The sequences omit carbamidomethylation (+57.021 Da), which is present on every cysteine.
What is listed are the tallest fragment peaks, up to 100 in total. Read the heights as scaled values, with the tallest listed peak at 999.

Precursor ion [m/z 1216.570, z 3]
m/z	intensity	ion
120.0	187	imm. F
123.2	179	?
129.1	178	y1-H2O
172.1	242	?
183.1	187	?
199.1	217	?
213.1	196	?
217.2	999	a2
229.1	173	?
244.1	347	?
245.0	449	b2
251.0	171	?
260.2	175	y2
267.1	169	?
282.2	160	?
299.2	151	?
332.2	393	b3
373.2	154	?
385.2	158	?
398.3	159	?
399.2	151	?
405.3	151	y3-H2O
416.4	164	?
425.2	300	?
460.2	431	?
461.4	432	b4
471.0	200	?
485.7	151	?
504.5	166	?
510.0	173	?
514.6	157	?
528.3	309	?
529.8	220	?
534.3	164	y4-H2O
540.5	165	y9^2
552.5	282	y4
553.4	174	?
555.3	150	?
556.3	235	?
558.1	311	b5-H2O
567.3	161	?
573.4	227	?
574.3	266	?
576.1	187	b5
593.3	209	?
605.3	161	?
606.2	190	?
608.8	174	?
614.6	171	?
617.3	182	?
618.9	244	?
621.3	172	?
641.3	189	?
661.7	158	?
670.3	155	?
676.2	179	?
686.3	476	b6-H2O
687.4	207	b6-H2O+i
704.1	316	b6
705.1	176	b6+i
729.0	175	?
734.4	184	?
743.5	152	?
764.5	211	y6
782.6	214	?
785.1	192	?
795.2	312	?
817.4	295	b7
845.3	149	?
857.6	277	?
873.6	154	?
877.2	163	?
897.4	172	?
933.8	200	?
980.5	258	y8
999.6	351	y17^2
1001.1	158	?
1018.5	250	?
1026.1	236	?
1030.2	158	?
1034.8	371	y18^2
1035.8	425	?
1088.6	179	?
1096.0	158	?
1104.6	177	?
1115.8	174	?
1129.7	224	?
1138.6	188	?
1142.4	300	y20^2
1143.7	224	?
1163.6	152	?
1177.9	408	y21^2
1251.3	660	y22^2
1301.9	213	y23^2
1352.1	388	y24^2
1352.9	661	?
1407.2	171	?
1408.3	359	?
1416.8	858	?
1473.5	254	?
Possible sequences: {"MLSEDQIQTTFADVAGCDEAKEEVSELVEYLK": 0.99}
Modified residues: only the fixed ones; Elemental formula: C156H247N37O59S2; Calculated monoisotopic mass: 3646.6906 Da; Bonds covered: 18 of 31; Stretches of unproven order: M1-L2, D13-V14, G16-E23, S25-E26, L27-V28, E29-Y30, L31-K32

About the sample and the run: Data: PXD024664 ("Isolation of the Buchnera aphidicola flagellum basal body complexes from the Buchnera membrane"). This sample is of Buchnera aphidicola str. APS (Acyrthosiphon pisum) origin. Recorded for this sample: strain: APS (symbiont of Acyrthosiphon pisum); material: Buchnera cells isolated from pea aphids; host: Acyrthosiphon pisum line LSR1, 4th instar. The proteins were cleaved with trypsin. Spectra were acquired on Orbitrap Fusion. Fragment tolerance: 0.5 m/z.